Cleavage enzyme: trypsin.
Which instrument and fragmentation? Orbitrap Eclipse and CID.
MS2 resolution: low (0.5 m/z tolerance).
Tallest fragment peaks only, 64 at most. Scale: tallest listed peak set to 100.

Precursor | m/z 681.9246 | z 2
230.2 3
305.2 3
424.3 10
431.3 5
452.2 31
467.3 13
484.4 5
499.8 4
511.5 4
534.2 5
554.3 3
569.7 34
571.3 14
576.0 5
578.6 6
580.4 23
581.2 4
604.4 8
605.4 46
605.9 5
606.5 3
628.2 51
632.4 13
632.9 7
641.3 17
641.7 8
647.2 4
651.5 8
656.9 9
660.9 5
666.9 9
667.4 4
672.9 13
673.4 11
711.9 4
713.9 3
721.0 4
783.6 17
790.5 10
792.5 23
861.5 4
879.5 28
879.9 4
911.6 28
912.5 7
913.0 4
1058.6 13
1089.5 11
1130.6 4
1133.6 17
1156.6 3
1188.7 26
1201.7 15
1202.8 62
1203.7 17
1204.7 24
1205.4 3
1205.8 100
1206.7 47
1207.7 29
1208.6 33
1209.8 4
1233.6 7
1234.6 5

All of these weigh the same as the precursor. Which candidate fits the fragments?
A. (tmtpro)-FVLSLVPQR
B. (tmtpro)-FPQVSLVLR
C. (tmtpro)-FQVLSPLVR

Choice C ((tmtpro)-FQVLSPLVR). Tally of matched b and y ions: 4 for A, 3 for B and 10 for C.

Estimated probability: 99%
Explained peaks:
- y4, 484.4
- y5, 571.3
- y7, 783.6
- y8, 911.6
- b1, 452.2
- b2, 580.4
- b4, 792.5
- b5, 879.5
- b7, 1089.5
- b8, 1188.7
- y4-NH3, 467.3
- y5-NH3, 554.3
- y6-NH3, 667.4
- b5-H2O, 861.5
- a1, 424.3
- a3, 651.5
- parent-H2O 2+, 672.9
- b2 isotope, 581.2
- y8 isotope, 912.5